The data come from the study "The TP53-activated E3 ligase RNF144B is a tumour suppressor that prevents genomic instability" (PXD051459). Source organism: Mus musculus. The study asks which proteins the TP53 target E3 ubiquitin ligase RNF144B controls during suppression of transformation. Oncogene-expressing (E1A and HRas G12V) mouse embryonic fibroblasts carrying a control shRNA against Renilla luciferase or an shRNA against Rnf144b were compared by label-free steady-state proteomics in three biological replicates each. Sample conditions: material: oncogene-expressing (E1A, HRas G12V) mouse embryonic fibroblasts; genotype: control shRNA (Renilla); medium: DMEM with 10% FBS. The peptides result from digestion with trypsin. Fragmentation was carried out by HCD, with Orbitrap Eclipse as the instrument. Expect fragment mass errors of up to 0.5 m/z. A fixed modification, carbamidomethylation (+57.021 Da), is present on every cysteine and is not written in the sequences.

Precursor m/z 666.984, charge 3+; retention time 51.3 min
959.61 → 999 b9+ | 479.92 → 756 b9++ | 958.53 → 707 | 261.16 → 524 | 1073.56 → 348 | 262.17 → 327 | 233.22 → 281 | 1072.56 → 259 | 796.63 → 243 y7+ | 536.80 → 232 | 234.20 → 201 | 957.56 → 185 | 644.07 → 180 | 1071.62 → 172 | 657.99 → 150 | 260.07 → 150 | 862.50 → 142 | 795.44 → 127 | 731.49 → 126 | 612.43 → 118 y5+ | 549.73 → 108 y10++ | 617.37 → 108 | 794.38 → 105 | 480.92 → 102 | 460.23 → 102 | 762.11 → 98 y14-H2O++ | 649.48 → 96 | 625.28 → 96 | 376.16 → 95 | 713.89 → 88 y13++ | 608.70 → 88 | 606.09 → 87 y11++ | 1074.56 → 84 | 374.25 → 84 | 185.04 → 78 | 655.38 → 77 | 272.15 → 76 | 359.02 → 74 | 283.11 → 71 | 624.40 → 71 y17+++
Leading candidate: ETNNNTDLGEDAIHQLSK
Confidence: probable, 90%
Alternative assignments: none
Calculated monoisotopic mass: 1997.9290 Da; Protein: WD repeat-containing protein 75 (Wdr75, Q3U821); Protein positions: 793-810; Organism: Mus musculus; Measured neutral mass: 1997.930 Da; Residues whose order the peaks leave open: T2-N5, T6-D7, E10-D11, A12-I13, H14-K18